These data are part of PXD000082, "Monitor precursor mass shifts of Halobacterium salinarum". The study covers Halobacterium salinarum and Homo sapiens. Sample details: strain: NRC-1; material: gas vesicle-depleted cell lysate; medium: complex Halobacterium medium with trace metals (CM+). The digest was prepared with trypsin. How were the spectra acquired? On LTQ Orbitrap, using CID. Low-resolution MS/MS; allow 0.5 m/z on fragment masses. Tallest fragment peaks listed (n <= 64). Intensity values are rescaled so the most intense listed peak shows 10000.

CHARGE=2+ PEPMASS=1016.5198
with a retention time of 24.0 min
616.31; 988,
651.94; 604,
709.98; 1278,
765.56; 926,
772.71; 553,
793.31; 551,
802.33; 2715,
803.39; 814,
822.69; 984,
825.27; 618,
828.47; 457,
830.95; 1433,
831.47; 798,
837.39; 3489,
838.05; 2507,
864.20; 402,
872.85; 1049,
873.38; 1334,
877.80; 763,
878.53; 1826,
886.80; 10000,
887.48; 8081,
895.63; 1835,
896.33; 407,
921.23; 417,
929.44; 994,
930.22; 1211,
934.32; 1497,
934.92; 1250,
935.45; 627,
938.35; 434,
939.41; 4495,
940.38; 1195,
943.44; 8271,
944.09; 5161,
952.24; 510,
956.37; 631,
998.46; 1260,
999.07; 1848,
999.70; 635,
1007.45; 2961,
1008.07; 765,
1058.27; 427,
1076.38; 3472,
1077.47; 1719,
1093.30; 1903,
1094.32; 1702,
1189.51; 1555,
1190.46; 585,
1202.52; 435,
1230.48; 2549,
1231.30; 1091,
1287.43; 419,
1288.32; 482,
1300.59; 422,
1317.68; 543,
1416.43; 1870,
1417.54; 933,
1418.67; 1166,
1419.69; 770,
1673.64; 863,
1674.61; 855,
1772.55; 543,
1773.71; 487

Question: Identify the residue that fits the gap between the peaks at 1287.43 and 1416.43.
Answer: gap=129.00; residue=glutamate (E); residue mass=129.04

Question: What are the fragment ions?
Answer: y_5 616.31 | y_7 +GE 802.33 | y_8 +H 939.41 | y_9 +H 1076.38 | y_10 +L 1189.51 | y_11 +Q 1317.68 | y_12 +T 1418.67 | y_12^2 709.98 | y_14^2 +LE 830.95 | y_15^2 +E 895.63 | b_8 956.37 | b_9 +H 1093.30 | b_10 +H 1230.48 | b_11 +G 1287.43 | b_12 +E 1416.43 | b_13^2 +Q 772.71 | b_14 +E 1673.64 | b_14^2 837.39 | b_15^2 +V 886.80 | b_16^2 +I 943.44 | y_11-NH3 1300.59 | b_7-H2O 825.27 | b_8-H2O 938.35 | a_10 1202.52 | parent-H2O^2 1007.45 | y_7 iso1 803.39 | y_8 iso1 940.38 | y_9 iso1 1077.47 | y_10 iso1 1190.46 | b_10 iso1 1231.30 | b_12 iso1 1417.54 | y_12 iso1 1419.69 | b_14 iso1 1674.61

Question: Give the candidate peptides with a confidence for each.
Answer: {"IEELETQLHHGEQEVIK": "almost certain"}

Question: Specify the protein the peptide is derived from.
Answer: Uncharacterized protein (VNG_0207H, Q9HSI9, Halobacterium salinarum), residues 51 to 67.